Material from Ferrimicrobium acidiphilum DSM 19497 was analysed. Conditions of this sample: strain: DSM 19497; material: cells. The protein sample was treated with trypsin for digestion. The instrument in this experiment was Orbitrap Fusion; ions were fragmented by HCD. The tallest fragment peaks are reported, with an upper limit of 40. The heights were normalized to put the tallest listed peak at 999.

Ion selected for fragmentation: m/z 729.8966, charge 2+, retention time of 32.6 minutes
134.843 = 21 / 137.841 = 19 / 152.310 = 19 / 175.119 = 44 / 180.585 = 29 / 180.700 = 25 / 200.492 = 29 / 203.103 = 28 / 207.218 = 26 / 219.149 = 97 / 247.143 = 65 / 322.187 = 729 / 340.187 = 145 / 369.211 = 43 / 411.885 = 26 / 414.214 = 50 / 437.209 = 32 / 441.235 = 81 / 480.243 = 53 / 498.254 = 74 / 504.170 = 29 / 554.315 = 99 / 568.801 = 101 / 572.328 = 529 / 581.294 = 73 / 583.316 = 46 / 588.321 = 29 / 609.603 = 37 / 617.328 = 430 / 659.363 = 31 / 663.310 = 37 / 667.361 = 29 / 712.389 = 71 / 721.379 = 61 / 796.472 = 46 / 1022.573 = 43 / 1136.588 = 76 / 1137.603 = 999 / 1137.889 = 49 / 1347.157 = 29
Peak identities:
175.119: y1 +R
322.187: y2 +F
437.209: y3 +D
663.310: y5 +PE
414.214: b3 +LYH
796.472: b6 +LLR
1022.573: b8 +PE
1137.603: b9 +D
583.316: y9-NH3++
721.379: precursor-NH3++
Interpretation: LYHLLRPEDFR - confident
PTMs: none | Formula: C68H103N19O17 | Mass error: +0.5 ppm | Bond coverage: 5 of 10 | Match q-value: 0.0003 | Protein match: Triosephosphate isomerase (tpiA, A0A0D8FUA2) | Location: 42-52 | Neutral mass: 1457.779 Da